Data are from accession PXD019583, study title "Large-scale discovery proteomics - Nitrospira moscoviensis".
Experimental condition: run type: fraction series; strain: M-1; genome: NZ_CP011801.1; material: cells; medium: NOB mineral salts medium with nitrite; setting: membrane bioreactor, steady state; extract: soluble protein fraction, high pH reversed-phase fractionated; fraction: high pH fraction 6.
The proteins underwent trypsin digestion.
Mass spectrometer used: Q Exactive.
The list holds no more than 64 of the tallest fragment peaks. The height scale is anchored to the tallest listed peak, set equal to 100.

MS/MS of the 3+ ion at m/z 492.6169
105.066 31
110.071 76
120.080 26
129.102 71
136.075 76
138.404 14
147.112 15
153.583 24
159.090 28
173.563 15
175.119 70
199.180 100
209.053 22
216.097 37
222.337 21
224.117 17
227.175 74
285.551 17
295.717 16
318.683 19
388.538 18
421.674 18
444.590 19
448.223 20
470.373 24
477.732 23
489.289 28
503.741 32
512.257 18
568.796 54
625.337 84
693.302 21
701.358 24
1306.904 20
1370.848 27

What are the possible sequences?
* ILIIQGHPDASRR (99%)

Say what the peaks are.
110.071 (imm. H), 175.119 (y(1)+), 199.180 (a(2)+), 227.175 (b(2)+), 448.223 (y(8)++), 489.289 (y(4)+), 503.741 (y(9)-NH3++), 512.257 (y(9)++), 568.796 (y(10)++), 625.337 (y(11)++), 701.358 (y(6)+)